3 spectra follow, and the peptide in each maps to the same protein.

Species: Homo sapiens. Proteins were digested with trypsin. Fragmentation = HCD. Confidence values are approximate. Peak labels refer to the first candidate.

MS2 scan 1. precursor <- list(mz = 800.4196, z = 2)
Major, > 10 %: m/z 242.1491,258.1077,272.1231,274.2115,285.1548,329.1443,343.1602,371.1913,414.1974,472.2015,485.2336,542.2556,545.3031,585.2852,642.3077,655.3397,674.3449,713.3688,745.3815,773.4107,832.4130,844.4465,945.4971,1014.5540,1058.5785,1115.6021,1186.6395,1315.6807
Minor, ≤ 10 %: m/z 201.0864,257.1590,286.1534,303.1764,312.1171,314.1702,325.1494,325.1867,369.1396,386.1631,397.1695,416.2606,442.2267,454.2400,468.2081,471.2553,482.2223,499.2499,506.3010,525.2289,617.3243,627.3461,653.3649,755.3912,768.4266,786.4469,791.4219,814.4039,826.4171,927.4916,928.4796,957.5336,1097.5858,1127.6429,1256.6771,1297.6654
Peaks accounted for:
| m/z | ion |
|---|---|
| 303.1764 | y2 +QR |
| 416.2606 | y3 +L |
| 545.3031 | y4 +E |
| 674.3449 | y5 +E |
| 745.3815 | y6 +A |
| 832.4130 | y7 +S |
| 945.4971 | y8 +L |
| 1058.5785 | y9 +I |
| 1115.6021 | y10 +G |
| 1186.6395 | y11 +A |
| 1315.6807 | y12 +E |
| 285.1548 | b2 +(carb)-LQ |
| 414.1974 | b3 +E |
| 485.2336 | b4 +A |
| 542.2556 | b5 +G |
| 655.3397 | b6 +I |
| 768.4266 | b7 +L |
| 1297.6654 | b12 |
| 286.1534 | y2-17 |
| 814.4039 | y7-18 |
| 927.4916 | y8-18 |
| 928.4796 | y8-17 |
| 1097.5858 | y10-18 |
| 713.3688 | y13-18^2 |
| 397.1695 | b3-17 |
| 468.2081 | b4-17 |
| 525.2289 | b5-17 |
| 257.1590 | a2 |
| 627.3461 | a6 |
| 201.0864 | EA internal |
| 242.1491 | LQ internal |
| 258.1077 | QE internal |
| 329.1443 | QEA internal |
| 371.1913 | ELQ internal |
| 386.1631 | QEAG internal |
Best hit: (carb)-LQEAGILSAEELQR 99%

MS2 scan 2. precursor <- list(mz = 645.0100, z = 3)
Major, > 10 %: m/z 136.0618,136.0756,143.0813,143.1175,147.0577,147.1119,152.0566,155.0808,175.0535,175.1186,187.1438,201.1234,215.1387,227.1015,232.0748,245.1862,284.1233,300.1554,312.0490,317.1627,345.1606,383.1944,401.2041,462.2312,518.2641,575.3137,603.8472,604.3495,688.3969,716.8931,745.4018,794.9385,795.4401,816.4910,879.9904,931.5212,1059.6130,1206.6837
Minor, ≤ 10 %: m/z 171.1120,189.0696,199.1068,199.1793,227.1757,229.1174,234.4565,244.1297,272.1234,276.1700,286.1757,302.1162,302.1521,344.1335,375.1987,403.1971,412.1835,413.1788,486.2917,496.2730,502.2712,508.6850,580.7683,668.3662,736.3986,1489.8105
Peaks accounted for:
| m/z | ion |
|---|---|
| 175.1186 | y1 +R |
| 375.1987 | y3 +AE |
| 462.2312 | y4 +S |
| 575.3137 | y5 +L |
| 688.3969 | y6 +L |
| 816.4910 | y7 +K |
| 931.5212 | y8 +D |
| 1059.6130 | y9 +K |
| 1206.6837 | y10 +F |
| 603.8472 | y10^2 |
| 668.3662 | y11^2 +E |
| 716.8931 | y12^2 +P |
| 1489.8105 | y13 +G |
| 745.4018 | y13^2 |
| 794.9385 | y14^2 +V |
| 879.9904 | y16^2 +GI |
| 175.0535 | b1 +(carb)-M |
| 232.0748 | b2 +G |
| 345.1606 | b3 +I |
| 736.3986 | b13^2 |
| 147.0577 | a1 |
| 317.1627 | a3 |
| 143.1175 | GI-28 internal |
| 155.0808 | GP internal |
| 171.1120 | GI internal |
| 199.1068 | PE-28 internal |
| 199.1793 | LL-28 internal |
| 201.1234 | LS internal |
| 227.1015 | PE internal |
| 227.1757 | LL internal |
| 244.1297 | KD internal |
| 276.1700 | FK internal |
| 284.1233 | GPE internal |
| 383.1944 | VGPE internal |
| 401.2041 | LSAE internal |
| 604.3495 | y10^2+i |
| 795.4401 | y14^2+i |
Best hit: (carb)-MGIVGPEFKDKLLSAER 99%

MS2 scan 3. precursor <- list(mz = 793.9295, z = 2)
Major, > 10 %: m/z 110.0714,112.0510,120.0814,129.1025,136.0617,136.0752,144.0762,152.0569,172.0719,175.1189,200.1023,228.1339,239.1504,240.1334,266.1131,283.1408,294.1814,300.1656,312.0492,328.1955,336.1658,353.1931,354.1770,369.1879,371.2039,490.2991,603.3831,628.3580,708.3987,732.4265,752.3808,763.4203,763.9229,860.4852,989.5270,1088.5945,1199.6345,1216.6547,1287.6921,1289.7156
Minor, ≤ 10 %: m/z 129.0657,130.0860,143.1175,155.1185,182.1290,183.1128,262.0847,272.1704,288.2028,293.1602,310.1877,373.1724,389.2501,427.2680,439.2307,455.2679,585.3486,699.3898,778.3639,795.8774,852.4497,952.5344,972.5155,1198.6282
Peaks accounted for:
| m/z | ion |
|---|---|
| 175.1189 | y1 +R |
| 288.2028 | y2 +L |
| 389.2501 | y3 +T |
| 490.2991 | y4 +T |
| 603.3831 | y5 +L |
| 732.4265 | y6 +E |
| 860.4852 | y7 +Q |
| 989.5270 | y8 +E |
| 1088.5945 | y9 +V |
| 1216.6547 | y10 +Q |
| 1287.6921 | y11 +A |
| 708.3987 | y12^2 +K |
| 172.0719 | b1 +(carb)-Q |
| 300.1656 | b2 +K |
| 371.2039 | b3 +A |
| 1199.6345 | y10-17 |
| 699.3898 | y12-18^2 |
| 283.1408 | b2-17 |
| 353.1931 | b3-18 |
| 354.1770 | b3-17 |
| 144.0762 | a1 |
| 272.1704 | a2 |
| 200.1023 | AQ internal |
| 228.1339 | QV internal |
| 328.1955 | KAQ internal |
| 427.2680 | KAQV internal |
Best hit: (carb)-QKAQVEQELTTLR 99%

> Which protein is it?
Plectin (PLEC, Q15149).